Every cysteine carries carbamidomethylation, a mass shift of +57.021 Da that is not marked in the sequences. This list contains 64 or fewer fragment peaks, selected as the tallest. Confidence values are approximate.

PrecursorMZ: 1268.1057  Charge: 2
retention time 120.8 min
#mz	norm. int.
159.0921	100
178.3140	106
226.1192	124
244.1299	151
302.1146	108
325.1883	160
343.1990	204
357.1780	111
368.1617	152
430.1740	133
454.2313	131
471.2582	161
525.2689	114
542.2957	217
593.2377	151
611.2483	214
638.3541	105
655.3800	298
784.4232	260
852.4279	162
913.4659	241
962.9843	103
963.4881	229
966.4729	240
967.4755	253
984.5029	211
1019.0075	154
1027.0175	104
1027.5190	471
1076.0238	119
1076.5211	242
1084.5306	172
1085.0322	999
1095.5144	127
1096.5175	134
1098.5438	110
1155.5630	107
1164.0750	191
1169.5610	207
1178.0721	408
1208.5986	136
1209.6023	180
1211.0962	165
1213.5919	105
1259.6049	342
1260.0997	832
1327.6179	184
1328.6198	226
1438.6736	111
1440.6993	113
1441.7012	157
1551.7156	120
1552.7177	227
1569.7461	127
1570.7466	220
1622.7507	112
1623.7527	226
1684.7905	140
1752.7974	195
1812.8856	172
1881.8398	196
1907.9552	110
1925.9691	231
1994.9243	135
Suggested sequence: DKVQALEEANNDLENKIQDWY
Estimated probability: 0.99
Also possible: none found
PTMs: none
Chemical formula: C110H167N29O40
Monoisotopic mass: 2534.1925 Da
Backbone bonds with an ion: 16 of 20
Protein match: Keratin, type I cytoskeletal 9 (KRT9, P35527)
Position in protein: 169-189
Residues whose order the peaks leave open: D1-K2, N11-D12, K16-I17, W20-Y21
Ion assignments: 159.0921 -> immonium W, 226.1192 -> b2-H2O, 244.1299 -> b2, 302.1146 -> int. DW, 325.1883 -> b3-H2O, 343.1990 -> b3, 357.1780 -> int. LEN, 368.1617 -> y2, 430.1740 -> int. QDW, 454.2313 -> b4-NH3, 471.2582 -> b4, 525.2689 -> b5-NH3, 542.2957 -> b5, 593.2377 -> y4-H2O, 611.2483 -> y4, 638.3541 -> b6-NH3, 655.3800 -> b6, 784.4232 -> b7, 852.4279 -> y6, 913.4659 -> b8, 962.9843 -> b17++, 963.4881 -> b17++ 13C, 966.4729 -> y7, 967.4755 -> b9-NH3, 984.5029 -> b9, 1027.0175 -> b18++, 1076.0238 -> b19-NH3++, 1076.5211 -> b19-NH3++ 13C, 1084.5306 -> b19++, 1095.5144 -> y8, 1096.5175 -> y8 13C, 1098.5438 -> b10, 1208.5986 -> y9, 1209.6023 -> y9 13C, 1259.6049 -> p-NH3++, 1260.0997 -> p-NH3++ 13C, 1327.6179 -> b12, 1328.6198 -> b12 13C, 1440.6993 -> b13, 1441.7012 -> b13 13C, 1551.7156 -> y12, 1552.7177 -> b14-NH3, 1569.7461 -> b14, 1570.7466 -> b14 13C, 1622.7507 -> y13, 1907.9552 -> b17-NH3

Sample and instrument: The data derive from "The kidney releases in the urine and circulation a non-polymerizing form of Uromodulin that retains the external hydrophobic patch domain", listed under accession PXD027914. Biological source: Homo sapiens. The proteins were cleaved with chymotrypsin. Ions fragmented via HCD.